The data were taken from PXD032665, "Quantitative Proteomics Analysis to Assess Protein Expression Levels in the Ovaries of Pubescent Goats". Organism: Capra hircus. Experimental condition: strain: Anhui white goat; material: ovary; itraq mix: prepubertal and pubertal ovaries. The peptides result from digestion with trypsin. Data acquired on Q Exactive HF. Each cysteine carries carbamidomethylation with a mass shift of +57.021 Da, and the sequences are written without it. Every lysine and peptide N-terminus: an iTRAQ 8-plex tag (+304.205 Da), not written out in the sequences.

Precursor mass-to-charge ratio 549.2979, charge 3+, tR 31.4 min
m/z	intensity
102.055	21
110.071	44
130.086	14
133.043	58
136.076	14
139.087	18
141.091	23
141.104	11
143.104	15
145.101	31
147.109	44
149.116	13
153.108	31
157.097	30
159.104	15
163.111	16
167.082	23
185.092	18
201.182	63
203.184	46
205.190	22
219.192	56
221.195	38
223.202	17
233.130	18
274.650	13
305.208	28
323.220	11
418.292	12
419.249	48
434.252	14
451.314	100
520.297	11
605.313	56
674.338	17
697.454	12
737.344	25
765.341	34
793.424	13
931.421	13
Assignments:
451.314: y1
133.043: C(cam) immonium
605.313: b3
419.249: b1
765.341: b4
305.208: intact tag
737.344: a4
102.055: E immonium
931.421: b6-H2O
697.454: y3
520.297: a2
Candidate: NEGCPSFVK, probability 0.98
Mods: only the fixed ones
Precursor error: -2.2 ppm
Bond coverage: 5 of 8
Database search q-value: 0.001
Observed mass: 1644.872 Da